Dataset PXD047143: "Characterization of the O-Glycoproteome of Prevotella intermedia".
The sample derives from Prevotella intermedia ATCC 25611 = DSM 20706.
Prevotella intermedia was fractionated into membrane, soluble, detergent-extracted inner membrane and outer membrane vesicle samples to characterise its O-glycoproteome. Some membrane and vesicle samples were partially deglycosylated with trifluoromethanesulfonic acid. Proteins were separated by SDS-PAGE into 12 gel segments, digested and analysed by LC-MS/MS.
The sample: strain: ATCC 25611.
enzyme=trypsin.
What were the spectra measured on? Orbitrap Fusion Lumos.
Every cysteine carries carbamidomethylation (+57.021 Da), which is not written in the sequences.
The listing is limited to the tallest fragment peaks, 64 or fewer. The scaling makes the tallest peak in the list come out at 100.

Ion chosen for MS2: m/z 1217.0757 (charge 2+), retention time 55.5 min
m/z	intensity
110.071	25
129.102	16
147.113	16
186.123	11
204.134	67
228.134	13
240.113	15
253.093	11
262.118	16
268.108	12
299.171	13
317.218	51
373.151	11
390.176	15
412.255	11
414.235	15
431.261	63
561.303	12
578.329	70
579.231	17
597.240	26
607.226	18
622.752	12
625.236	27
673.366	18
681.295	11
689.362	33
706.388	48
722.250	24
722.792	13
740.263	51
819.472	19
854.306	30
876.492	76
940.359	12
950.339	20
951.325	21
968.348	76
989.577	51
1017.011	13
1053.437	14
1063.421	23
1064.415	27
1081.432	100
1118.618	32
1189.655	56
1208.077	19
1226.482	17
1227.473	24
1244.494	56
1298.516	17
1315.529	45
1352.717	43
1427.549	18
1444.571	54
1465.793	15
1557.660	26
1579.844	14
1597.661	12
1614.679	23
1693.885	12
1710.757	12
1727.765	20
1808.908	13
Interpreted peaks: 1081.432 [b9+], 968.348 [b8+], 876.492 [y8+], 578.329 [y5+], 204.134 [y2+], 431.261 [y4+], 1244.494 [b10+], 1189.655 [y11+], 1444.571 [b12+], 989.577 [y9+], 317.218 [y3+], 740.263 [b6+], 706.388 [y6+], 1315.529 [b11+], 1352.717 [y12+], 689.362 [y6-NH3+], 1118.618 [y10+], 854.306 [b7+], 1064.415 [b9-NH3+], 625.236 [b5+], 597.240 [a5+], 1557.660 [b13+], 110.071 [immonium H], 1227.473 [b10-NH3+], 722.250 [b6-H2O+], 1063.421 [b9-H2O+], 1614.679 [b14+], 951.325 [b8-NH3+], 1727.765 [b15+], 950.339 [b8-H2O+], 819.472 [y7+], 1208.077 [p-H2O++], 607.226 [b5-H2O+], 1427.549 [b12-NH3+], 1298.516 [b11-NH3+], 1226.482 [b10-H2O+], 147.113 [y1+], 129.102 [y1-H2O+], 262.118 [internal FN], 1465.793 [y13+], 414.235 [y4-NH3+], 390.176 [internal QFN], 1579.844 [y14+], 1053.437 [a9+], 722.792 [b12++], 299.171 [internal GLQ], 1808.908 [y16+], 1017.011 [y18++], 228.134 [internal NL], 1693.885 [y15+], 1597.661 [b14-NH3+], 268.108 [b2-H2O+], 940.359 [a8+], 561.303 [y5-NH3+], 622.752 [b10++], 373.151 [a3+], 412.255 [internal LGLQ], 253.093 [internal HD], 186.123 [y2-H2O+]
Candidate peptides: {"(+42.01)-GWDSHDNNLYAELGLQFNLGK": "80%"}